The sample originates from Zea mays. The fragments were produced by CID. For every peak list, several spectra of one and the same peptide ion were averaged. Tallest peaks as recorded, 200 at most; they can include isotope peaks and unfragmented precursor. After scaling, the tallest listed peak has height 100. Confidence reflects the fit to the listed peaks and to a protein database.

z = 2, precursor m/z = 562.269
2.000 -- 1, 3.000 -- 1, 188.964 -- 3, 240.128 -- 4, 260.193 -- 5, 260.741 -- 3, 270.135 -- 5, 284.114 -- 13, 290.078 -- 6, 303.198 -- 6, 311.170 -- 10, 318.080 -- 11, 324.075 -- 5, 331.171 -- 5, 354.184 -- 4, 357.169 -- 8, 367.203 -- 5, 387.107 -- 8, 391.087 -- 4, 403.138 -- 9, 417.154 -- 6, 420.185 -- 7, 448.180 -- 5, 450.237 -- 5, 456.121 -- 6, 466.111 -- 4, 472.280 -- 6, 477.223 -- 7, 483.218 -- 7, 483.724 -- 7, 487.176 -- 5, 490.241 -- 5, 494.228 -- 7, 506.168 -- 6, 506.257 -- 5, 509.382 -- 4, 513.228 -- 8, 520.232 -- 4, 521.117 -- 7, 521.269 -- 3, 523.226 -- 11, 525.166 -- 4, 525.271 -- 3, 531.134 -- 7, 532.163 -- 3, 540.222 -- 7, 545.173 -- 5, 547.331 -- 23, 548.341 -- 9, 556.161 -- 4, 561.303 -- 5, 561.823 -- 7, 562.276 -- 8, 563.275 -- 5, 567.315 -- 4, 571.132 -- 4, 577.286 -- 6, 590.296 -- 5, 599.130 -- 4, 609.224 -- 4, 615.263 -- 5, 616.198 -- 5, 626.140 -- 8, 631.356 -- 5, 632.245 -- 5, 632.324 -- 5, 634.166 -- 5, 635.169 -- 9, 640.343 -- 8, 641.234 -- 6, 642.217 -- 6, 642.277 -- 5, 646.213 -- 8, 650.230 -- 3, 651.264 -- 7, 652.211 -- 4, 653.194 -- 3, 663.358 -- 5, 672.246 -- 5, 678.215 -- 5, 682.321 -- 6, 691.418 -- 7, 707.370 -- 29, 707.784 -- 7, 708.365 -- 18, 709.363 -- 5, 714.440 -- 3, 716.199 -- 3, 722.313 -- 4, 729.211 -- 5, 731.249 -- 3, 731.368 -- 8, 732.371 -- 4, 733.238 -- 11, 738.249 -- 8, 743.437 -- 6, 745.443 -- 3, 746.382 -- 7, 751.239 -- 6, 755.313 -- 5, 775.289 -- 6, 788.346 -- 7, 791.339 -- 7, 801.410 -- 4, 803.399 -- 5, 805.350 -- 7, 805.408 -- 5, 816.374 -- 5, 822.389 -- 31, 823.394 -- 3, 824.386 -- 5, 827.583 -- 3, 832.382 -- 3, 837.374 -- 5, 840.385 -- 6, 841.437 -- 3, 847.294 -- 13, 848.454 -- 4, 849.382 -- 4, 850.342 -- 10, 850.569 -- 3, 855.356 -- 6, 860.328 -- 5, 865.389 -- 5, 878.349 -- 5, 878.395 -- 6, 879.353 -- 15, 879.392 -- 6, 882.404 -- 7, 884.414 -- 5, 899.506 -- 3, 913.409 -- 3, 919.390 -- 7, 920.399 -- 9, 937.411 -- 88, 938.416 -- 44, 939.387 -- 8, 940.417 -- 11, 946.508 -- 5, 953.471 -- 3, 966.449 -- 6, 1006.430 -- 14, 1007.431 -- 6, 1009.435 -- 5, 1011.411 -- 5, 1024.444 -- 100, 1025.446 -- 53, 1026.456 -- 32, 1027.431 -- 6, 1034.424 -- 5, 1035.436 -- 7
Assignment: VSDDC(cam)SSLLK, probability 99%
Bond coverage: 7 of 9
Identified fragments:
y2: 260.193
y5: 547.331
y6: 707.370
y6 2+: 354.184
y7: 822.389
y8: 937.411
y9: 1024.444
b4: 417.154
b7: 751.239
y7-NH3: 805.350
y8-H2O: 919.390
y8-NH3: 920.399
y9-H2O: 1006.430
b3-H2O: 284.114
b6-H2O: 646.213
b7-H2O: 733.238
int(DDC(cam)): 391.087
int(C(cam)SSL): 448.180
y5 isotope: 548.341
y6 isotope: 708.365
y6 2nd isotope: 709.363
y7 isotope: 823.394
y8 isotope: 938.416
y9-H2O isotope: 1007.431
y9 isotope: 1025.446
y9 2nd isotope: 1026.456